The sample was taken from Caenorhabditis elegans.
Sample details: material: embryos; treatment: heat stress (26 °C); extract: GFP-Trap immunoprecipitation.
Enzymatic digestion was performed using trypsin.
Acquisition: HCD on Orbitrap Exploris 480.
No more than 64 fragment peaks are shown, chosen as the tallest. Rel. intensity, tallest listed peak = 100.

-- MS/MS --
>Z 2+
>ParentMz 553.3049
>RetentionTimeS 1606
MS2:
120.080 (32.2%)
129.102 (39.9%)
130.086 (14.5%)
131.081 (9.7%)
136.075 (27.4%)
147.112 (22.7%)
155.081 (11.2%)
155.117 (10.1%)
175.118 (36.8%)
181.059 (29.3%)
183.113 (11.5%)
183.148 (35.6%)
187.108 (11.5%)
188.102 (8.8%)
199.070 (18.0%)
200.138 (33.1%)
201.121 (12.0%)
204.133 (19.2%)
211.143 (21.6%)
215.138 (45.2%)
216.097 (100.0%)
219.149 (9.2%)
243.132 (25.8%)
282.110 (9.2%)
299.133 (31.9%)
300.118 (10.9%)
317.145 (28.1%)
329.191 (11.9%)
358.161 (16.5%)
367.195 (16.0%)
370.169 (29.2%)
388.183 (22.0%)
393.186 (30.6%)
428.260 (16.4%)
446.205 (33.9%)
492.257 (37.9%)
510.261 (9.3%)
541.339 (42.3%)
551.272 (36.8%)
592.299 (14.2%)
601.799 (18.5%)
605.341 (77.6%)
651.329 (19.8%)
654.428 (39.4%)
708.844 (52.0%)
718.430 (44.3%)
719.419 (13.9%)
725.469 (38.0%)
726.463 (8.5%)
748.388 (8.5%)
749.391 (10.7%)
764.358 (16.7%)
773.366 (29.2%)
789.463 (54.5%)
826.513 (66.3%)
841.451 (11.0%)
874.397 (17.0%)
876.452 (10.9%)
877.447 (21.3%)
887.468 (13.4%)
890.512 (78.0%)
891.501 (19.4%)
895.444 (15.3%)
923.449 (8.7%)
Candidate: SQTAILVAM[Oxidation]R (0.99)
Modified residues: oxidation on M9; Mass error: -0.8 ppm; Share of listed intensity explained: 47%; Cleavages seen: 7 of 9; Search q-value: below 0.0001; Protein's organism: Caenorhabditis elegans; Neutral mass: 1104.595 Da; Order taken from the database: S1-Q2, A8-M9
Marked peaks:
b2: 216.097
y8: 890.512
y5: 605.341
y8-CH4SO: 826.513
y7: 789.463
y6: 718.430
y6-CH4SO: 654.428
y7-CH4SO: 725.469
y4: 492.257
y1: 175.118
b3-H2O: 299.133
y3: 393.186
b4-H2O: 370.169
b3: 317.145
b4: 388.183
b2-NH3: 199.070
y4-CH4SO: 428.260
y3-CH4SO: 329.191
b3-NH3: 300.118
a2: 188.102